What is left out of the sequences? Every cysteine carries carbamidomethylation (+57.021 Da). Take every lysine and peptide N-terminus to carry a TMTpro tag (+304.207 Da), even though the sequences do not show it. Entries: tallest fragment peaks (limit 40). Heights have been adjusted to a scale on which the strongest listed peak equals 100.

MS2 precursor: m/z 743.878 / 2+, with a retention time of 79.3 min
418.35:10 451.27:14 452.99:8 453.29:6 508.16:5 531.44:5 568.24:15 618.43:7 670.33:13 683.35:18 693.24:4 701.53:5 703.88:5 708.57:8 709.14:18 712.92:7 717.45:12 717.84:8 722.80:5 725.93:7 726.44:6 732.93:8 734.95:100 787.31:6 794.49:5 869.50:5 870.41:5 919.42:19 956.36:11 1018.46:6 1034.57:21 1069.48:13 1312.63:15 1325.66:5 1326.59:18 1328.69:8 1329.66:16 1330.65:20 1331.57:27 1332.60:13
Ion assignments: y(3) +YDR at 453.29 | y(4) +D at 568.24 | y(5) +D at 683.35 | y(7) +SW at 956.36 | y(8) +I at 1069.48 | b(1) +L at 418.35 | b(2) +I at 531.44 | b(3) +S at 618.43 | b(5) +WD at 919.42 | b(6) +D at 1034.57 | b(8) +YD at 1312.63 | p-H2O 2+ at 734.95
Peptide: LISWDDYDR [0.99]
Chemical formula: C61[13C]7H100N14[15N]2O21 | Calculated mass: 1485.7424 Da | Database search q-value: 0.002

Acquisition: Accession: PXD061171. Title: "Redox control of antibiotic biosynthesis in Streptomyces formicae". Species sampled: Streptomyces formicae. Experimental condition: material: whole-cell biomass; medium: SFM agar; time: 5 days growth. Protease for the digest: trypsin. Acquisition details: instrument Orbitrap Eclipse, fragmentation CID. Low-resolution MS/MS; allow 0.5 m/z on fragment masses.